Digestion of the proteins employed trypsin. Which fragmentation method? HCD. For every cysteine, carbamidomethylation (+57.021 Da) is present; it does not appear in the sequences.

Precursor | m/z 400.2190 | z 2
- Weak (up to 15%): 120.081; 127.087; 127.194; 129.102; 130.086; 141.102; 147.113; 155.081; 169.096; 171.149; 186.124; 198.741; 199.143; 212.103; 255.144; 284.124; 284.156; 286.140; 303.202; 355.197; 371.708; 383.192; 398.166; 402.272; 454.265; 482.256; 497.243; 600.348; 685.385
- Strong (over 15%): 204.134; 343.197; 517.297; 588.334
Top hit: GGPADVVGK [99%]
Elemental formula: C34H58N10O12 | Monoisotopic mass: 798.4236 Da | Matched intensity: 94% | Backbone bonds with an ion: 8 of 8 | Residues the ladder does not order: none
Annotation: 343.197 = y7^2 | 588.334 = y6 | 517.297 = y5 | 204.134 = y2 | 303.202 = y3 | 685.385 = y7 | 129.102 = y1-18 | 141.102 = int. PA-28 | 383.192 = int. PADV | 212.103 = b3 | 169.096 = int. PA | 284.124 = int. PAD | 147.113 = y1 | 402.272 = y4 | 186.124 = y2-18 | 286.140 = int. ADV | 130.086 = y1-17 | 171.149 = int. VV-28 | 127.087 = int. GP-28 | 371.708 = y8^2 | 398.166 = b5 | 155.081 = int. GP | 199.143 = int. VV